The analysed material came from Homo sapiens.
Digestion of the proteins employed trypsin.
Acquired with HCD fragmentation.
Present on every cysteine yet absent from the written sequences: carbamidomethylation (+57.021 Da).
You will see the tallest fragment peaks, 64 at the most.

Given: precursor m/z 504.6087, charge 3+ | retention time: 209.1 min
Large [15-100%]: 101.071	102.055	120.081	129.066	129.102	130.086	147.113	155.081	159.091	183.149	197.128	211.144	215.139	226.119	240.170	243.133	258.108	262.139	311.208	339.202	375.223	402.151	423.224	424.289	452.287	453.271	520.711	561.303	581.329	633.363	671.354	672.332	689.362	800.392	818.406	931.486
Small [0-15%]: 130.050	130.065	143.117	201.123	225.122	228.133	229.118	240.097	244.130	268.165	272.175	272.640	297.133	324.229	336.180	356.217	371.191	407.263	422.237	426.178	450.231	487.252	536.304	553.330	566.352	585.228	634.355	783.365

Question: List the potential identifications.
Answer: AGPILELEQWIDK
Assignment confidence: 99%

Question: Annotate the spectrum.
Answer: y1 +K = 147.113, y2 +D = 262.139, y3 +I = 375.223, y4 +W = 561.303, y5 +Q = 689.362, y6 +E = 818.406, y7 +L = 931.486, b2 +AG = 129.066, b3 +P = 226.119, b4 +I = 339.202, b5 +L = 452.287, b6 +E = 581.329, y1-H2O = 129.102, y1-NH3 = 130.086, y2-H2O = 244.130, y4-NH3²⁺ = 272.640, y5-H2O = 671.354, y5-NH3 = 672.332, y5-H2O²⁺ = 336.180, y6-H2O = 800.392, a2 = 101.071, a4 = 311.208, a5 = 424.289, GP internal = 155.081, PI-CO internal = 183.149, ID-CO internal = 201.123, PI internal = 211.144, LE-CO internal = 215.139, LE-H2O internal = 225.122, ID internal = 229.118, EQ-H2O internal = 240.097, LE internal = 243.133, EQ internal = 258.108, GPI internal = 268.165, PIL internal = 324.229, ILE internal = 356.217, LEQ internal = 371.191, PILE internal = 453.271, PILEL internal = 566.352, immonium E = 102.055, immonium W = 159.091